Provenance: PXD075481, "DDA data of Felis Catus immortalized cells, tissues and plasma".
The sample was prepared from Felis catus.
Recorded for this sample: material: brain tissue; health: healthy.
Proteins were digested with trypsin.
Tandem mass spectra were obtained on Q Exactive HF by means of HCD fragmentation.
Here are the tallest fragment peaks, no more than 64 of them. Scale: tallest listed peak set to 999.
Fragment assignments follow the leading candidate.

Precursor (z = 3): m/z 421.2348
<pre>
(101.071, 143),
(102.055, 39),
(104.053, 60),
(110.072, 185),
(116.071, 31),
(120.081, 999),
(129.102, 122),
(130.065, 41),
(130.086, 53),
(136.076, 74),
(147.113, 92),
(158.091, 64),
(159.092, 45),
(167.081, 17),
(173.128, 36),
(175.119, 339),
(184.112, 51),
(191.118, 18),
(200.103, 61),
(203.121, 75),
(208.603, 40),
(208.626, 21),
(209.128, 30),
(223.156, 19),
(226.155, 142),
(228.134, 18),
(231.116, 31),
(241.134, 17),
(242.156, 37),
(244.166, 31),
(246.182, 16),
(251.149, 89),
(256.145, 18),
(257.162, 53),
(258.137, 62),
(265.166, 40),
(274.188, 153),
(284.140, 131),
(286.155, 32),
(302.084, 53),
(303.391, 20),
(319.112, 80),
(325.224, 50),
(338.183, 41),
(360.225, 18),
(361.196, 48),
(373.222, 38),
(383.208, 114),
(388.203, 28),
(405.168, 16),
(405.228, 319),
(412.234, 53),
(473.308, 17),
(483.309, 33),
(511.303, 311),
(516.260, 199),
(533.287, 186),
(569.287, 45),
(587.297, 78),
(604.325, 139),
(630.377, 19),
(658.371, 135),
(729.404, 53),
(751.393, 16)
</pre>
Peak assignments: 175.119 y1, 274.188 y2, 405.228 y3, 533.287 y4, 604.325 y5, 751.393 y6, 226.155 b2, 412.234 b3, 511.303 b4, 658.371 b5, 729.404 b6, 158.091 y1-NH3, 257.162 y2-NH3, 388.203 y3-NH3, 516.260 y4-NH3, 587.297 y5-NH3, 209.128 b2-NH3, 483.309 a4, 630.377 a5, 200.103 int AQ, 203.121 int MV-CO, 231.116 int MV, 256.145 int PW-CO, 284.140 int PW, 286.155 int WV, 383.208 int PWV, 101.071 imm. Q, 104.053 imm. M, 120.081 imm. F, 159.092 imm. W
Best hit: KPWVFAQMVR (confidence 99%)
Chemical formula: C60H92N16O12S
Precursor error: +1.9 ppm
Explained intensity: 72%
Cleavages seen: 8 of 9
Taxon: Felis catus
Precursor neutral mass: 1260.683 Da
Specificity: one end was not made by the enzyme
Residues whose order the peaks leave open: K1-P2